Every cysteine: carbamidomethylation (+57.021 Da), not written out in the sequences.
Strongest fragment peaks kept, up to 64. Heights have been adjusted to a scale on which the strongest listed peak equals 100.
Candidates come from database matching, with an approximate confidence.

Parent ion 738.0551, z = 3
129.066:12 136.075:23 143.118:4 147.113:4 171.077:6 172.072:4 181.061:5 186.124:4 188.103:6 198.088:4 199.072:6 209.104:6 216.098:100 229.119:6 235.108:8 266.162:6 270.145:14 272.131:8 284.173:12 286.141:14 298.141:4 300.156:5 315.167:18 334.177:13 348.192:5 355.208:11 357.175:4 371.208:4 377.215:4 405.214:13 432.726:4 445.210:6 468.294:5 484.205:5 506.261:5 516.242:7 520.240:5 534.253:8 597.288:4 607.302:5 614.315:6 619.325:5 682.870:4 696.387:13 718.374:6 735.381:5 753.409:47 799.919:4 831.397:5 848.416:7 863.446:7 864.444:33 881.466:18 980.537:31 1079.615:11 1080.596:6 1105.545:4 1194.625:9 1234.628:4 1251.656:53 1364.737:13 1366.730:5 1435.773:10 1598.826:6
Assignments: 136.075 = immonium Y, 147.113 = y1, 188.103 = a2, 198.088 = b2-H2O, 199.072 = b2-NH3, 209.104 = int AH, 216.098 = b2, 229.119 = int VE, 235.108 = int YA, 266.162 = y2-H2O, 284.173 = y2, 286.141 = int VEG, 298.141 = b3-NH3, 300.156 = int EGI, 315.167 = b3, 334.177 = int GIY, 348.192 = int IYA, 355.208 = y3, 357.175 = int AIGD, 405.214 = int GIYA, 432.726 = y8-NH3^2+, 468.294 = y4, 484.205 = b5-NH3, 597.288 = b6-NH3, 614.315 = b6, 682.870 = y13^2+, 696.387 = y6, 753.409 = y7, 799.919 = y15^2+, 831.397 = b8-NH3, 848.416 = b8, 864.444 = y8-NH3, 881.466 = y8, 980.537 = y9, 1194.625 = y11, 1234.628 = y12-NH3, 1251.656 = y12, 1364.737 = y13, 1435.773 = y14, 1598.826 = y15
Peptide: TNVEGIYAIGDVVQGPMLAHK, near certain, 99%
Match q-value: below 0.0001
Protein match: Dihydrolipoyl dehydrogenase (lpdA-2, Q57AY0)
Position in protein: 304-324
Taxon: Brucella abortus
Residues the ladder does not order: T1-N2, E4-I6, D11-V12, P16-M17

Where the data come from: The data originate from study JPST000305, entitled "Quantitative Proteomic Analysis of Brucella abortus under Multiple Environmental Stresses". The biological source of the sample is Brucella abortus. Sample conditions: strain: 104-M; material: cells. Enzyme: trypsin. Run on Q Exactive.